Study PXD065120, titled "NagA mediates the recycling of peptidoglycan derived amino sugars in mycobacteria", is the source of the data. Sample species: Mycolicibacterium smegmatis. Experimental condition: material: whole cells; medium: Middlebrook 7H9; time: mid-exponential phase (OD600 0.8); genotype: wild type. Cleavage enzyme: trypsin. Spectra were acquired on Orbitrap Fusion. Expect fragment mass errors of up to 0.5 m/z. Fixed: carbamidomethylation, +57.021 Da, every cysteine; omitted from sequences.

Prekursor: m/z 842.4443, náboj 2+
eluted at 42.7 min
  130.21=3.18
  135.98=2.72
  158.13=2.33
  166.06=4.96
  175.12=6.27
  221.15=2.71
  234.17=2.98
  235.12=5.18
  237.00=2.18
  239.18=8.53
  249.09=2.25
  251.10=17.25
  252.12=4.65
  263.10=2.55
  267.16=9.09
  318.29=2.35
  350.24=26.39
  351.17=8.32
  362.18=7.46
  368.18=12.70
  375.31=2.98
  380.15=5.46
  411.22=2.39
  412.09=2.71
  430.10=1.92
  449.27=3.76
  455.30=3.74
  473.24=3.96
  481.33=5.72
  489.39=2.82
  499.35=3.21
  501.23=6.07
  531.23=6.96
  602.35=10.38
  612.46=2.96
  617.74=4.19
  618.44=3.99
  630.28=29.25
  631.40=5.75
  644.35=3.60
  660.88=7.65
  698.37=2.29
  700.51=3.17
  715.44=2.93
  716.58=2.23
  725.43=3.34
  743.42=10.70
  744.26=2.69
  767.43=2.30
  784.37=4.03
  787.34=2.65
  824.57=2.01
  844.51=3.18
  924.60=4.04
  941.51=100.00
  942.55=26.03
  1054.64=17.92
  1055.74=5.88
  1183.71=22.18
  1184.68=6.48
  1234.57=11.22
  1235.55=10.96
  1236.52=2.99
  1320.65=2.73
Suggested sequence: VYTHEIPGGQLSNLR, near certain
Elemental formula: C74H118N22O23; Theoretical neutral mass: 1682.8740 Da; Matched intensity: 58%; Source protein: Pyruvate carboxylase (pca, I7G857); Protein positions: 820-834
Peak labels:
  130.21=3.18 "?"
  135.98=2.72 "Y immonium"
  158.13=2.33 "y1-NH3+"
  166.06=4.96 "?"
  175.12=6.27 "y1+"
  221.15=2.71 "?"
  234.17=2.98 "?"
  235.12=5.18 "a2+"
  237.00=2.18 "?"
  239.18=8.53 "?"
  249.09=2.25 "?"
  251.10=17.25 "?"
  252.12=4.65 "?"
  263.10=2.55 "b2+"
  267.16=9.09 "?"
  318.29=2.35 "?"
  350.24=26.39 "?"
  351.17=8.32 "?"
  362.18=7.46 "?"
  368.18=12.70 "?"
  375.31=2.98 "?"
  380.15=5.46 "?"
  411.22=2.39 "?"
  412.09=2.71 "?"
  430.10=1.92 "?"
  449.27=3.76 "?"
  455.30=3.74 "?"
  473.24=3.96 "a4+"
  481.33=5.72 "?"
  489.39=2.82 "y4+"
  499.35=3.21 "?"
  501.23=6.07 "b4+"
  531.23=6.96 "?"
  602.35=10.38 "y5+"
  612.46=2.96 "?"
  617.74=4.19 "?"
  618.44=3.99 "?"
  630.28=29.25 "b5+"
  631.40=5.75 "b5+ 13C"
  644.35=3.60 "?"
  660.88=7.65 "y12++"
  698.37=2.29 "?"
  700.51=3.17 "?"
  715.44=2.93 "a6+"
  716.58=2.23 "?"
  725.43=3.34 "b6-H2O+"
  743.42=10.70 "b6+"
  744.26=2.69 "b6+ 13C"
  767.43=2.30 "?"
  784.37=4.03 "?"
  787.34=2.65 "y7+"
  824.57=2.01 "?"
  844.51=3.18 "y8+"
  924.60=4.04 "?"
  941.51=100.00 "y9+"
  942.55=26.03 "y9+ 13C"
  1054.64=17.92 "y10+"
  1055.74=5.88 "y10+ 13C"
  1183.71=22.18 "y11+"
  1184.68=6.48 "y11+ 13C"
  1234.57=11.22 "?"
  1235.55=10.96 "?"
  1236.52=2.99 "?"
  1320.65=2.73 "y12+"